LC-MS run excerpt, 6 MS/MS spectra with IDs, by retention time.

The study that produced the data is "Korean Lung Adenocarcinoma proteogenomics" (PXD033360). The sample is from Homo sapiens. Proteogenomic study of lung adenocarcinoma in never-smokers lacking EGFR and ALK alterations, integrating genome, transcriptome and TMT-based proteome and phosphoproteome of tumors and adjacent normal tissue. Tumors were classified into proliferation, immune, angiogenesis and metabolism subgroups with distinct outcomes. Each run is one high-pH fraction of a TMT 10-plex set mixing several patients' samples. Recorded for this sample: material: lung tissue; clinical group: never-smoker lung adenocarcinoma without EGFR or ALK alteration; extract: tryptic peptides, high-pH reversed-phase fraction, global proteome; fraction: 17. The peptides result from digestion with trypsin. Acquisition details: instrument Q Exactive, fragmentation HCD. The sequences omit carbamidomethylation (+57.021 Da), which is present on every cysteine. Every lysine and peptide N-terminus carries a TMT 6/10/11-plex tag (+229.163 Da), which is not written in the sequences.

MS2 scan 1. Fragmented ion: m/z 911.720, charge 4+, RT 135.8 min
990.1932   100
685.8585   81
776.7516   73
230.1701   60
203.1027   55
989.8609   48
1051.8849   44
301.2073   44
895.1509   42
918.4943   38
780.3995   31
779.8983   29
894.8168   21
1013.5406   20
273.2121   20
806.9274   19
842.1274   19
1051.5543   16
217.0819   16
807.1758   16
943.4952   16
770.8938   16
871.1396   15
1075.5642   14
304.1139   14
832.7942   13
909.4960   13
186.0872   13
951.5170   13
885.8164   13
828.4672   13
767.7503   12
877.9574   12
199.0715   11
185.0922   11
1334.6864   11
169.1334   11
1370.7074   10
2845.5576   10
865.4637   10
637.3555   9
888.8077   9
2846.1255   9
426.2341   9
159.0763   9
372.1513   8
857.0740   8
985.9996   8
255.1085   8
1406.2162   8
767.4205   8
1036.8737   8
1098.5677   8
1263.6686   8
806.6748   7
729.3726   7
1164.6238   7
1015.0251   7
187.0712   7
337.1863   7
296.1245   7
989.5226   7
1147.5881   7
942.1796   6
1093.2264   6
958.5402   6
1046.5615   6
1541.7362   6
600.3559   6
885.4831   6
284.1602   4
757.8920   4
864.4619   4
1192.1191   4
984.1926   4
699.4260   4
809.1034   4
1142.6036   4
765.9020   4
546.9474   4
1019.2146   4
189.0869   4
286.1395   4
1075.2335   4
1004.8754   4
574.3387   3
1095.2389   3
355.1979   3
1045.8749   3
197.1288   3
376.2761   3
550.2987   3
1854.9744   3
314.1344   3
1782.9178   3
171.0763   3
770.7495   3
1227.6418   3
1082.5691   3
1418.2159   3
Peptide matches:
1) APTTVEDRVGDSTPVSEKPVSAAVDANASESP with an M+2 precursor	0.95
Molecular formula: C148[13C]8H255N39[15N]2O58
Share of listed intensity explained: 76%
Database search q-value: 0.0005
From protein: Golgi reassembly-stacking protein 2 (GORASP2, Q9H8Y8)
Position in protein: 421-452
Residues the ladder does not order: P2-T4, V9-D11, P14-V15, S16-E17, S29-E30, S31-P32
Identified fragments: 203.1027 = y2+, 301.2073 = b1+, 600.3559 = b4+, 699.4260 = b5+, 828.4672 = b6+, 943.4952 = b7+, 550.2987 = b8++, 1370.7074 = b11+, 685.8585 = b11++, 729.3726 = b12++, 779.8983 = b13++, 877.9574 = b15++, 985.9996 = b17++, 1164.6238 = b18++, 776.7516 = b18+++, 809.1034 = b19+++, 842.1274 = b20+++, 871.1396 = b21+++, 894.8168 = b22+++, 918.4943 = b23+++, 951.5170 = b24+++, 989.8609 = b25+++, 1013.5406 = b26+++, 1051.5543 = b27+++, 1075.2335 = b28+++, 185.0922 = y2-H2O+, 314.1344 = y3-H2O+, 1782.9178 = y16-H2O+, 1082.5691 = b8-NH3+, 770.8938 = b13-H2O++, 273.2121 = a1+, 159.0763 = internal-SA, 169.1334 = internal-PV-CO, 171.0763 = internal-ST-H2O, 186.0872 = internal-AN, 187.0712 = internal-DA, 189.0869 = internal-ST, 197.1288 = internal-PV, 199.0715 = internal-SE-H2O, 217.0819 = internal-SE, 284.1602 = internal-PVS, 286.1395 = internal-STP, 304.1139 = internal-DST, 355.1979 = internal-PVSA, 372.1513 = internal-DANA, 426.2341 = internal-PVSAA, 574.3387 = internal-SEK, 230.1701 = cleaved tag, 780.3995 = b13++ isotope, 895.1509 = b22+++ isotope, 990.1932 = b25+++ isotope, 1051.8849 = b27+++ isotope, 1075.5642 = b28+++ isotope

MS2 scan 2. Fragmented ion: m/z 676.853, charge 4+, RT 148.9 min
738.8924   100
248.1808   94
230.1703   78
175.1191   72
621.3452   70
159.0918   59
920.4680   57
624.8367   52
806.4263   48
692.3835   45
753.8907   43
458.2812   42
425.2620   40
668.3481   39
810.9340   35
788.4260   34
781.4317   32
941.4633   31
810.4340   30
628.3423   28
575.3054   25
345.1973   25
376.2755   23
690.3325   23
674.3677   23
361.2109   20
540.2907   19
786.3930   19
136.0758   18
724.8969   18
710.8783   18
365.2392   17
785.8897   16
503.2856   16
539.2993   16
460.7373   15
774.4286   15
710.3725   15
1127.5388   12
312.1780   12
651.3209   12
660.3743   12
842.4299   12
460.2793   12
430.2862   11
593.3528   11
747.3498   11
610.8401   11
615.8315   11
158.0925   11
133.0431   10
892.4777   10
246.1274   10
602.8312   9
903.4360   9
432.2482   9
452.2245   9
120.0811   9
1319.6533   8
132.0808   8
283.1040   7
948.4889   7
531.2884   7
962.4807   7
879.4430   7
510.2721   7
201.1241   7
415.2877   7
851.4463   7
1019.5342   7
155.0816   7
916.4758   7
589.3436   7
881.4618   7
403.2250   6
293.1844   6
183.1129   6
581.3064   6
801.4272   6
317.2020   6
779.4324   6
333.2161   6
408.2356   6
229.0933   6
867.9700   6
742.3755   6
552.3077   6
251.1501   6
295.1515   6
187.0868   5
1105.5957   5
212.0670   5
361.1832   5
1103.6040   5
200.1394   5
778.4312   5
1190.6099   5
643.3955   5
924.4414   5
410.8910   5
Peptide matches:
1) MVDDGSGKVEVWCIQDLHR with an M+2 precursor	0.99
Molecular formula: C111[13C]8H190N30[15N]2O35S2
Share of listed intensity explained: 42%
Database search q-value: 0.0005
From protein: Villin-like protein (VILL, O15195)
Position in protein: 385-403
Residues the ladder does not order: S6-K8
Identified fragments: 175.1191 = y1+, 312.1780 = y2+, 425.2620 = y3+, 540.2907 = y4+, 668.3481 = y5+, 781.4317 = y6+, 941.4633 = y7+, 1127.5388 = y8+, 361.2109 = b1+, 460.2793 = b2+, 575.3054 = b3+, 690.3325 = b4+, 747.3498 = b5+, 624.8367 = b8++, 674.3677 = b9++, 738.8924 = b10++, 788.4260 = b11++, 881.4618 = b12++, 158.0925 = y1-NH3+, 295.1515 = y2-NH3+, 408.2356 = y3-NH3+, 651.3209 = y5-NH3+, 924.4414 = y7-NH3+, 615.8315 = b8-H2O++, 333.2161 = a1+, 643.3955 = internal-GKVE, 133.0431 = immonium C(cam), 159.0918 = immonium W, 230.1703 = cleaved tag

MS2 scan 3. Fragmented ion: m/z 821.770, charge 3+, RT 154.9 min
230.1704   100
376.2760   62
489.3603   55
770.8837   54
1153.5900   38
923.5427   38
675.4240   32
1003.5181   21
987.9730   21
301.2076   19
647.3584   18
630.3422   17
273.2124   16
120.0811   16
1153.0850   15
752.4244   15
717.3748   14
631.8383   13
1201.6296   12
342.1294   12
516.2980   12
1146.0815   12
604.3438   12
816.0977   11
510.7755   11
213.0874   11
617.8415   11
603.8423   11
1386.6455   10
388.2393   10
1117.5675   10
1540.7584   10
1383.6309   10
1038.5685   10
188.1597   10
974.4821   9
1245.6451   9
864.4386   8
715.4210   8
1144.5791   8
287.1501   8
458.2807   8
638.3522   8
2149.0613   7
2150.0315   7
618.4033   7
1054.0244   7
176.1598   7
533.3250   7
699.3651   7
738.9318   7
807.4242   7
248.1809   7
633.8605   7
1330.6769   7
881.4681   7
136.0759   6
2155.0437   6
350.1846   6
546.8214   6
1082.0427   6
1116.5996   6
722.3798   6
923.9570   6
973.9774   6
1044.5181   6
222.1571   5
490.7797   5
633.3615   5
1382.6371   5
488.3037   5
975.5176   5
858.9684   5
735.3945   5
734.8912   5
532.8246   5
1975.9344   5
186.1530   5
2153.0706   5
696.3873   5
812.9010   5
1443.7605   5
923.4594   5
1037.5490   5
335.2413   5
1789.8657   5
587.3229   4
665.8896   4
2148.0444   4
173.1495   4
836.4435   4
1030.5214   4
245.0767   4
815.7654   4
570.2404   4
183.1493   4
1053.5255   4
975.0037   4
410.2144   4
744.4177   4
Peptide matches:
1) ASQNSFRIEYDTFGELK	0.99
Molecular formula: C105[13C]8H173N25[15N]2O34
Share of listed intensity explained: 58%
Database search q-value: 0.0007
From protein: Fumarate hydratase, mitochondrial (FH, P07954)
Position in protein: 45-61
Cleavage: one end was not made by the enzyme
Residues the ladder does not order: T12-F13
Identified fragments: 376.2760 = y1+, 489.3603 = y2+, 618.4033 = y3+, 675.4240 = y4+, 923.5427 = y6+, 1038.5685 = y7+, 1201.6296 = y8+, 1330.6769 = y9+, 1443.7605 = y10+, 722.3798 = y10++, 1082.0427 = y16++, 301.2076 = b1+, 388.2393 = b2+, 516.2980 = b3+, 630.3422 = b4+, 717.3748 = b5+, 864.4386 = b6+, 510.7755 = b7++, 631.8383 = b9++, 1540.7584 = b11+, 770.8837 = b11++, 923.4594 = b14++, 987.9730 = b15++, 1044.5181 = b16++, 699.3651 = b5-H2O+, 1003.5181 = b7-NH3+, 1116.5996 = b8-NH3+, 1245.6451 = b9-NH3+, 812.9010 = b12-NH3++, 273.2124 = a1+, 488.3037 = a3+, 836.4435 = a6+, 815.7654 = precursor-H2O+++, 816.0977 = precursor-NH3+++, 120.0811 = immonium F, 136.0759 = immonium Y, 230.1704 = cleaved tag, 923.9570 = b14++ isotope

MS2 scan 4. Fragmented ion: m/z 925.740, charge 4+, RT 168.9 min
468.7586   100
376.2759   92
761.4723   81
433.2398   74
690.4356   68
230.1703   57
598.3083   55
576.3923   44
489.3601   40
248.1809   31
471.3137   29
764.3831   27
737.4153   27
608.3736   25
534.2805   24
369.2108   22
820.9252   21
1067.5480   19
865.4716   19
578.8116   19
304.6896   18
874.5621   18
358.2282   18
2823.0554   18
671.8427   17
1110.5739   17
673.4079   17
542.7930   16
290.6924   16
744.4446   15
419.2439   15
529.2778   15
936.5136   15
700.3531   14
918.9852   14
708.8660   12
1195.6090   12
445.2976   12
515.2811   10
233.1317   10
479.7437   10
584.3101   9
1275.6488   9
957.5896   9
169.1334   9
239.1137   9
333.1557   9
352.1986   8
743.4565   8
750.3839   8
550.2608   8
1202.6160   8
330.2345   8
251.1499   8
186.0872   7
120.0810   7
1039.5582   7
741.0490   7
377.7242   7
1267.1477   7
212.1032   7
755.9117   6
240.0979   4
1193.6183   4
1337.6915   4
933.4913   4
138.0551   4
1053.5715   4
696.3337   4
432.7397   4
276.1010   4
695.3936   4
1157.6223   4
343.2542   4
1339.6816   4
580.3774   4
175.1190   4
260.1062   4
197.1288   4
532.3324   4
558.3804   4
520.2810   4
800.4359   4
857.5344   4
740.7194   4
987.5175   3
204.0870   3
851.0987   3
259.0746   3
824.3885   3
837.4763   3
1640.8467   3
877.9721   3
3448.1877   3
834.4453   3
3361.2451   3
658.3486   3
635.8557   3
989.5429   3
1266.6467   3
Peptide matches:
1) QLHEQAMQFGQLLTHLDTTQQM(+15.99)IANSLK with an M+1 precursor	0.99
Molecular formula: C155[13C]8H266N42[15N]2O49S2
Share of listed intensity explained: 77%
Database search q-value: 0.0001
From protein: Dynactin subunit 2 (DCTN2, Q13561)
Position in protein: 338-365
Residues the ladder does not order: L13-D17, T18-Q20
Identified fragments: 376.2759 = y1+, 489.3601 = y2+, 576.3923 = y3+, 690.4356 = y4+, 761.4723 = y5+, 874.5621 = y6+, 358.2282 = b1+, 471.3137 = b2+, 608.3736 = b3+, 304.6896 = b3++, 737.4153 = b4+, 369.2108 = b4++, 865.4716 = b5+, 433.2398 = b5++, 936.5136 = b6+, 468.7586 = b6++, 1067.5480 = b7+, 534.2805 = b7++, 1195.6090 = b8+, 598.3083 = b8++, 671.8427 = b9++, 700.3531 = b10++, 764.3831 = b11++, 1640.8467 = b12+, 820.9252 = b12++, 1110.5739 = b17++, 740.7194 = b17+++, 1275.6488 = b20++, 1339.6816 = b21++, 558.3804 = y3-H2O+, 673.4079 = y4-NH3+, 743.4565 = y5-H2O+, 744.4446 = y5-NH3+, 857.5344 = y6-NH3+, 957.5896 = y7-CH4SO+, 918.9852 = b14-H2O++, 987.5175 = b15-H2O++, 1202.6160 = b19-H2O++, 1266.6467 = b20-H2O++, 1267.1477 = b20-NH3++, 330.2345 = a1+, 580.3774 = a3+, 837.4763 = a5+, 1039.5582 = a7+, 186.0872 = internal-GQ, 239.1137 = internal-TH, 251.1499 = internal-LH, 260.1062 = internal-MQ, 276.1010 = internal-QM(+15.99), 333.1557 = internal-QFG, 352.1986 = internal-LTH, 120.0810 = immonium F, 230.1703 = cleaved tag, 741.0490 = b17+++ isotope

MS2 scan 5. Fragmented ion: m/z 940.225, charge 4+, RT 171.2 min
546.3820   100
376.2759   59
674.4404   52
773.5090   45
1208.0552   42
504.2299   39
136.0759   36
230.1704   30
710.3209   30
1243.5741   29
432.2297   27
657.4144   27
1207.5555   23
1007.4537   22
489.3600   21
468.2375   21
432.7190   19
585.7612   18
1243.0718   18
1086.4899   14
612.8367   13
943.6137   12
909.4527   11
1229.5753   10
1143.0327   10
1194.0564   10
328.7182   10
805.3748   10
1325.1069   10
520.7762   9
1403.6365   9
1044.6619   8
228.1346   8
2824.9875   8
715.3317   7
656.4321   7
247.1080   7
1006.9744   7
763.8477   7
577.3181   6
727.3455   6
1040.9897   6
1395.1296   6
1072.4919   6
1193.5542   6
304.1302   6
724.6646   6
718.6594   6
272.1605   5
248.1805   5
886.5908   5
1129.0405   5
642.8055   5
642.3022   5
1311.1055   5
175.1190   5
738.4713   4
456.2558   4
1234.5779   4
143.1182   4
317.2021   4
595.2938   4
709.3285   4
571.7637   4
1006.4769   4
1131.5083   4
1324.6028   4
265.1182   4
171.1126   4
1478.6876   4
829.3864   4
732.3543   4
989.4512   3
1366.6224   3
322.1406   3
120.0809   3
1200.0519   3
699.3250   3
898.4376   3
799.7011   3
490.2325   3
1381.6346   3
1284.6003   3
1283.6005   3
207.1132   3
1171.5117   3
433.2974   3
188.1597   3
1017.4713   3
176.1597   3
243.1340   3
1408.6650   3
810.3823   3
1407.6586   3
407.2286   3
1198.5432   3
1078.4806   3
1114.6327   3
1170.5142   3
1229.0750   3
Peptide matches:
1) SDYDM(+15.99)VDYLNELRESCLEAYTGIVQGLK with an M+2 precursor	0.85
Molecular formula: C158[13C]8H261N37[15N]2O55S2
Share of listed intensity explained: 47%
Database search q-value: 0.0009
From protein: Importin subunit beta-1 (KPNB1, Q14974)
Position in protein: 750-777
Residues the ladder does not order: M5-Y20
Identified fragments: 376.2759 = y1+, 489.3600 = y2+, 546.3820 = y3+, 674.4404 = y4+, 773.5090 = y5+, 886.5908 = y6+, 943.6137 = y7+, 1044.6619 = y8+, 317.2021 = b1+, 432.2297 = b2+, 595.2938 = b3+, 710.3209 = b4+, 656.4321 = y4-H2O+, 657.4144 = y4-NH3+, 1007.4537 = b7-CH4SO+, 1170.5142 = b8-CH4SO+, 1283.6005 = b9-CH4SO+, 272.1605 = internal-TGI, 304.1302 = internal-YTG-H2O, 322.1406 = internal-YTG, 136.0759 = immonium Y, 230.1704 = cleaved tag, 1171.5117 = b8-CH4SO+ isotope, 1284.6003 = b9-CH4SO+ isotope

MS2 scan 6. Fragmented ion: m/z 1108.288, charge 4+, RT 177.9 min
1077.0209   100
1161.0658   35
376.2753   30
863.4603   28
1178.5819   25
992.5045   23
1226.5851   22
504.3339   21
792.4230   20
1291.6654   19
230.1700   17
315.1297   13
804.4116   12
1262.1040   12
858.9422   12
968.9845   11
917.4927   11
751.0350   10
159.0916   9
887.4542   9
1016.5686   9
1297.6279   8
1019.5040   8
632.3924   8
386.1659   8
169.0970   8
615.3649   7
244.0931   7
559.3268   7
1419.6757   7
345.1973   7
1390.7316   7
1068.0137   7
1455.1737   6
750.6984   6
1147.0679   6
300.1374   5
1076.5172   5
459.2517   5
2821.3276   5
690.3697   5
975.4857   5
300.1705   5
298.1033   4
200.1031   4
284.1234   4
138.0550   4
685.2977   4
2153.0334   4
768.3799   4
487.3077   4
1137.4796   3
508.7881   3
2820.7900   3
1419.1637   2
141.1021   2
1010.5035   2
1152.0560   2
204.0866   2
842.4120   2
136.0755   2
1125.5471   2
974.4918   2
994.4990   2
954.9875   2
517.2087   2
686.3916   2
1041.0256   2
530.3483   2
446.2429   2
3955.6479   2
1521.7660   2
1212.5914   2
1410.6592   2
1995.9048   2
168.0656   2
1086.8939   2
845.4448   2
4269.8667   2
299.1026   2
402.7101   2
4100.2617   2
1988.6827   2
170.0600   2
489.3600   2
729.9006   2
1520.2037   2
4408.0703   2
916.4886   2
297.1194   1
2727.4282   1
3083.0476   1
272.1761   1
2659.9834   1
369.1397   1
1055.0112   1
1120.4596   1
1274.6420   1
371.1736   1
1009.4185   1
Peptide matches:
1) DTLMNLVQGTREEGYTDPAMAAQDAMVLWEACQQK with an M+1 precursor	0.98
Molecular formula: C183[13C]8H304N48[15N]2O62S4
Share of listed intensity explained: 82%
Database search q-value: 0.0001
From protein: Annexin A10 (ANXA10, Q9UJ72)
Position in protein: 153-187
Residues the ladder does not order: Q8-R11, Q23-D24
Identified fragments: 376.2753 = y1+, 504.3339 = y2+, 632.3924 = y3+, 792.4230 = y4+, 863.4603 = y5+, 992.5045 = y6+, 1178.5819 = y7+, 1291.6654 = y8+, 1390.7316 = y9+, 1521.7660 = y10+, 1055.0112 = y16++, 345.1973 = b1+, 446.2429 = b2+, 559.3268 = b3+, 690.3697 = b4+, 804.4116 = b5+, 917.4927 = b6+, 1016.5686 = b7+, 729.9006 = b11++, 858.9422 = b13++, 887.4542 = b14++, 968.9845 = b15++, 1019.5040 = b16++, 2153.0334 = b17+, 1077.0209 = b17++, 1125.5471 = b18++, 1161.0658 = b19++, 1226.5851 = b20++, 1262.1040 = b21++, 1297.6279 = b22++, 1419.1637 = b24++, 1520.2037 = b26++, 487.3077 = y2-NH3+, 615.3649 = y3-NH3+, 974.4918 = y6-H2O+, 1274.6420 = y8-NH3+, 1010.5035 = b16-H2O++, 1068.0137 = b17-H2O++, 1152.0560 = b19-H2O++, 1410.6592 = b24-NH3++, 141.1021 = internal-PA-CO, 169.0970 = internal-PA, 200.1031 = internal-AQ, 244.0931 = internal-QD, 272.1761 = internal-LW-CO, 284.1234 = internal-DPA, 300.1374 = internal-PAM, 300.1705 = internal-LW, 315.1297 = internal-AQD, 371.1736 = internal-PAMA, 386.1659 = internal-AAQD, 136.0755 = immonium Y, 159.0916 = immonium W, 230.1700 = cleaved tag, 1419.6757 = b24++ isotope